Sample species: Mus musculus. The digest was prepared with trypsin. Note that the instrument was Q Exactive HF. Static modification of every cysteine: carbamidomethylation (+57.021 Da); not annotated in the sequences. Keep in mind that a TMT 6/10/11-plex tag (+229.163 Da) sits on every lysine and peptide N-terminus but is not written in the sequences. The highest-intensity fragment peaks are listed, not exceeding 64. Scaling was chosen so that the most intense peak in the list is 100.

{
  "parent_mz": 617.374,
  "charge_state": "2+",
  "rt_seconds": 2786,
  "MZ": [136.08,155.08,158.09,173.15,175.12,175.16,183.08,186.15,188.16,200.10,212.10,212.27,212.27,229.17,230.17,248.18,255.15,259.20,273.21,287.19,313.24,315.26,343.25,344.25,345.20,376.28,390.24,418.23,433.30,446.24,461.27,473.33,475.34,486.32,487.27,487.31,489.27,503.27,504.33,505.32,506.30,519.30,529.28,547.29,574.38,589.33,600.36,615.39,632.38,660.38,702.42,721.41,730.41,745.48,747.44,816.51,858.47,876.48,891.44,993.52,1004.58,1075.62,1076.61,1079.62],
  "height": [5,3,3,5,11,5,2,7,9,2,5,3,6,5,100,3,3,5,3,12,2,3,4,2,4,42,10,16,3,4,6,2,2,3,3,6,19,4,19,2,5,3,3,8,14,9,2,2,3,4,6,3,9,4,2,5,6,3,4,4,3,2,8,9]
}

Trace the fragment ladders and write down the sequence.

The 2+ precursor ion, m/z 617.374, has neutral mass 1232.733 Da.

y ions: C-terminus first, starting mass water plus a proton (19.018):
y1 376.28: +357.26 = K(+229.16)
y2 504.33: +128.05 = Q
y4 745.48: +241.15 = a gap (could be L/I + Q, in either order)
y5 816.51: +71.03 = A
How far from the last y ion to MH+? 417.23 = a gap (could be G + M, or S + T, after taking off the terminal +229.16, in either order)

b series, N-terminal end first, starting from the mass of a proton (1.007):
b1 287.19: +286.18 = G with the terminal +229.16
b2 418.23: +131.04 = M
b3 489.27: +71.04 = A
b5 730.41: +241.14 = a gap (could be L/I + Q, in either order)
b6 858.47: +128.06 = Q
Last b -> MH+ - H2O (whole peptide): 357.26 = K(+229.16)

These singly charged ions give only part of the sequence: GMA[241.14 Da]QK.

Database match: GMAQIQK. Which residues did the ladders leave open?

241.14 Da is QI, whose residues add up to 241.143.
Calculated mass 1232.732 Da; observed 1232.733 Da.

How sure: probable, 95%
Annotation: 230.17 intact tag; 376.28 y1; 489.27 b3; 504.33 y2; 418.23 b2; 287.19 b1; 390.24 a2; 730.41 b5; 702.42 a5; 858.47 b6; 461.27 a3; 487.31 y2-NH3; 259.20 a1; 816.51 y5; 745.48 y4; 486.32 y2-H2O